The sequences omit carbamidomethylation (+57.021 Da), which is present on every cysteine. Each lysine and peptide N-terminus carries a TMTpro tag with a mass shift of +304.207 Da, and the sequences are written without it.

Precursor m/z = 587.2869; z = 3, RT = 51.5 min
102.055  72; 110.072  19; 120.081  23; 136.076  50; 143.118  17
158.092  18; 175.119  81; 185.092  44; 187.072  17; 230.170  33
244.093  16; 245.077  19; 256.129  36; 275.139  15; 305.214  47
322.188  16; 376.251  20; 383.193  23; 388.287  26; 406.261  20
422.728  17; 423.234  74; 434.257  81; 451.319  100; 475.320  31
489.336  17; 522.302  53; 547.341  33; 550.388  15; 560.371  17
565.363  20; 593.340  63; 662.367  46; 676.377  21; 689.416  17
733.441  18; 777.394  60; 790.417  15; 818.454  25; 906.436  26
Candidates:
#1 EIDDENM(ox)AVTFR 99%
Modified residues: oxidation on M7
Chemical formula: C68[13C]7H119N17[15N]2O27S
Precursor mass error: -1.7 ppm
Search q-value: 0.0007
From protein: MLP-like protein 328 (MLP328, Q9ZVF3)
Neutral mass: 1758.839 Da
Stretches of unproven order: N6-M7
Peaks accounted for: imm E at 102.055, imm F at 120.081, y1-NH3 at 158.092, y1 at 175.119, internal-EN at 244.093, internal-DE at 245.077, whole tag at 305.214, y2 at 322.188, a1 at 406.261, y3 at 423.234, b1 at 434.257, y4 at 522.302, b2 at 547.341, y5 at 593.340, b3 at 662.367, y6-CH4SO at 676.377, b4 at 777.394, y7-CH4SO at 790.417, b5 at 906.436

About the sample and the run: Sample origin: Arabidopsis thaliana. The study asks how autophagy contributes to acquired thermotolerance in Arabidopsis lacking the HSP70 co-chaperone FES1a. atg7 and atg7 fes1a seedlings were heat-acclimated, exposed to lethal heat stress and allowed to recover for 24 h, with unstressed seedlings as controls, in three biological replicates. Proteomes were compared by TMT quantitative proteomics. Nine-day-old seedlings were lysed in SDT buffer, digested with trypsin by FASP, and 100 µg peptides per sample were TMT-labelled. The pooled peptides were fractionated and analysed by LC-MS/MS on a Q Exactive HF. Conditions of this sample: material: seedlings; medium: MS solid medium. Proteins were proteolysed with trypsin. Tandem mass spectra were obtained on Q Exactive HF by means of HCD fragmentation.